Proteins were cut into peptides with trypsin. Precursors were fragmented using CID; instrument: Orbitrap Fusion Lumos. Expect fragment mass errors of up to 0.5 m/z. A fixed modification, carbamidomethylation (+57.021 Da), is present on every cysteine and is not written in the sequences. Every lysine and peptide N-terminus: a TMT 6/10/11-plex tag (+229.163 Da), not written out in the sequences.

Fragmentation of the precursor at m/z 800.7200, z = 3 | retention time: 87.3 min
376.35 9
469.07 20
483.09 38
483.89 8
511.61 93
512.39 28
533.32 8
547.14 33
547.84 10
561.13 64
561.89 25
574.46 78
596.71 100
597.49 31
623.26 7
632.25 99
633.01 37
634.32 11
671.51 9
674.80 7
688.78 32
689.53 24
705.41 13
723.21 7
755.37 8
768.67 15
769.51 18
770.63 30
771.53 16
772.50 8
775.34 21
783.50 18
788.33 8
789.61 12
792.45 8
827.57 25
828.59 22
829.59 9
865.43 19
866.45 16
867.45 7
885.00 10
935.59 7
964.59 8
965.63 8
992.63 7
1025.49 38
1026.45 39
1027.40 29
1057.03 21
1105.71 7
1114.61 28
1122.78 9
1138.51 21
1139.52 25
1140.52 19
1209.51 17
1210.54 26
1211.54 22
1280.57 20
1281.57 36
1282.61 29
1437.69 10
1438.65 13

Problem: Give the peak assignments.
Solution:
533.32  y4+
634.32  y5+
705.41  y6+
865.43  y7+
1025.49  y8+
1138.51  y9+
1209.51  y10+
1280.57  y11+
671.51  b4+
770.63  b5+
827.57  b6+
964.59  b7+
483.09  b7++
511.61  b8++
561.13  b9++
596.71  b10++
632.25  b11++
688.78  b12++
768.67  b13++
771.53  b5+ isotope

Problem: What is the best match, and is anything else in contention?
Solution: PICAVGHGVAALCCATNEDR (0.99)

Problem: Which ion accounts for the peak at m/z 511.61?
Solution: The ion at m/z 511.61 is b8++, corresponding to the first 8 residues (PICAVGHG), charge 2+.

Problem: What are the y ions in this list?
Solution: y4, y5, y6, y7, y8, y9, y10 and y11.